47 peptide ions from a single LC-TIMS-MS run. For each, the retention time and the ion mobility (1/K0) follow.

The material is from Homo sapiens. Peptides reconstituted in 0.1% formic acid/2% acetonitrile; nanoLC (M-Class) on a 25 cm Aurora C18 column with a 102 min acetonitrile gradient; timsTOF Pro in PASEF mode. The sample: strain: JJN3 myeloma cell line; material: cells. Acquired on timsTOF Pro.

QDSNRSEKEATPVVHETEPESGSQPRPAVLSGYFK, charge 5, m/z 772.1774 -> 1/K0 0.975, RT 64.8 min
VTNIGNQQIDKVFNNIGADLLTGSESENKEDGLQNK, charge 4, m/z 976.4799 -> 1/K0 1.084, RT 99.7 min
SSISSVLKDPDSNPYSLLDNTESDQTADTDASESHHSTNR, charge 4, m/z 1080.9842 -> 1/K0 1.007, RT 83.6 min
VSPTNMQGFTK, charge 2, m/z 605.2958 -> 1/K0 0.873, RT 49.3 min
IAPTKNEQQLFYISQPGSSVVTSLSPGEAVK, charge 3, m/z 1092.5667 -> 1/K0 1.075, RT 93.2 min
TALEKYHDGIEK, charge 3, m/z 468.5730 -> 1/K0 0.744, RT 35.4 min
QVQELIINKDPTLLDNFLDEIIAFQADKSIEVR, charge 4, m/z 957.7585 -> 1/K0 1.119, RT 115.8 min
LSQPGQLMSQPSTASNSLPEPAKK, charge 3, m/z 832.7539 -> 1/K0 1.022, RT 65.2 min
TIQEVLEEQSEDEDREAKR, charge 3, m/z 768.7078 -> 1/K0 0.922, RT 59.6 min
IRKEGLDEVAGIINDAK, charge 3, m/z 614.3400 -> 1/K0 0.801, RT 72.6 min
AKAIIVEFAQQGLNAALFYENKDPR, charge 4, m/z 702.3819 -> 1/K0 0.970, RT 104.0 min
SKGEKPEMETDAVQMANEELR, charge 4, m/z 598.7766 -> 1/K0 0.791, RT 68.1 min
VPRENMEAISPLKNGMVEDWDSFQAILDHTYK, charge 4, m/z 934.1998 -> 1/K0 1.113, RT 107.0 min
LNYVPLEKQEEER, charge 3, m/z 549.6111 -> 1/K0 0.810, RT 52.0 min
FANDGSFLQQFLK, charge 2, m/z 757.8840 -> 1/K0 1.005, RT 101.9 min
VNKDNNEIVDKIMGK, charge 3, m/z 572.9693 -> 1/K0 0.815, RT 58.4 min
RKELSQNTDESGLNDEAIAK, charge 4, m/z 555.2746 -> 1/K0 0.843, RT 42.9 min
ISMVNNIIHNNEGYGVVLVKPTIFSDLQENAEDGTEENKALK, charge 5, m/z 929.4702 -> 1/K0 1.101, RT 99.9 min
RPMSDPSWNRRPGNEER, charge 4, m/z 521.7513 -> 1/K0 0.779, RT 34.1 min
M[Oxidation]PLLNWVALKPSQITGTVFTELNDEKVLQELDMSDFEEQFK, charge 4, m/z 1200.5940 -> 1/K0 1.009, RT 116.5 min
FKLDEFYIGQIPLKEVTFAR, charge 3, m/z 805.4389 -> 1/K0 0.956, RT 102.7 min
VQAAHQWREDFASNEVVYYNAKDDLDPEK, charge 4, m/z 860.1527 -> 1/K0 0.954, RT 88.6 min
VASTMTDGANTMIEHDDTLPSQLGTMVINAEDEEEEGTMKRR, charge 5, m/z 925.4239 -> 1/K0 1.049, RT 99.2 min
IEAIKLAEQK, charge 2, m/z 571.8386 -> 1/K0 0.911, RT 45.1 min
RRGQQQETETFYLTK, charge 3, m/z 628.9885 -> 1/K0 0.815, RT 41.8 min
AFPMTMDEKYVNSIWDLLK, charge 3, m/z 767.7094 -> 1/K0 0.901, RT 112.3 min
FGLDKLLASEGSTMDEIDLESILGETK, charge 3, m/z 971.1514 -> 1/K0 0.983, RT 112.1 min
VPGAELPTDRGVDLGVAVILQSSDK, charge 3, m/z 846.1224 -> 1/K0 0.932, RT 90.5 min
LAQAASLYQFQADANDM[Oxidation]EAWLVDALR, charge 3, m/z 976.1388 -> 1/K0 1.031, RT 111.1 min
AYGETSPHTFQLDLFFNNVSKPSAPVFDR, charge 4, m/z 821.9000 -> 1/K0 0.889, RT 100.6 min
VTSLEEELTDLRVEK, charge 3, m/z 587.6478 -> 1/K0 0.852, RT 87.2 min
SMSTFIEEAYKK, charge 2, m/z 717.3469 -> 1/K0 0.998, RT 67.4 min
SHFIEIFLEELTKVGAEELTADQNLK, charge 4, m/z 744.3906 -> 1/K0 0.976, RT 117.1 min
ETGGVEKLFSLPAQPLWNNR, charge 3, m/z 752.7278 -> 1/K0 0.872, RT 99.2 min
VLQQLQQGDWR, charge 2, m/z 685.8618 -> 1/K0 0.940, RT 63.3 min
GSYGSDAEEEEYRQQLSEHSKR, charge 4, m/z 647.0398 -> 1/K0 0.853, RT 47.9 min
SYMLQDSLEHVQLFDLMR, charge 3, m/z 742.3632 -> 1/K0 0.901, RT 107.1 min
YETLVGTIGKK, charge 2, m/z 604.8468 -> 1/K0 0.934, RT 49.6 min
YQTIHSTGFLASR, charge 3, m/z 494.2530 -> 1/K0 0.753, RT 53.4 min
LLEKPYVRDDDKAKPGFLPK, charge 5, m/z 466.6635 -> 1/K0 0.822, RT 54.5 min
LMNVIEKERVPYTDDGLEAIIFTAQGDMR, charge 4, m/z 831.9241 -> 1/K0 1.023, RT 103.5 min
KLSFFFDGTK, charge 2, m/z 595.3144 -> 1/K0 0.872, RT 74.0 min
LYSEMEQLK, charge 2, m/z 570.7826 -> 1/K0 0.873, RT 56.7 min
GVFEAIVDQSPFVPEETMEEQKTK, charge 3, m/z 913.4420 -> 1/K0 0.991, RT 98.8 min
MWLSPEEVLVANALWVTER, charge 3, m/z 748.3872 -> 1/K0 1.015, RT 116.7 min
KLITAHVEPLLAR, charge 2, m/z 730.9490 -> 1/K0 1.058, RT 57.7 min
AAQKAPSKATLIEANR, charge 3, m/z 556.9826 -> 1/K0 0.845, RT 33.0 min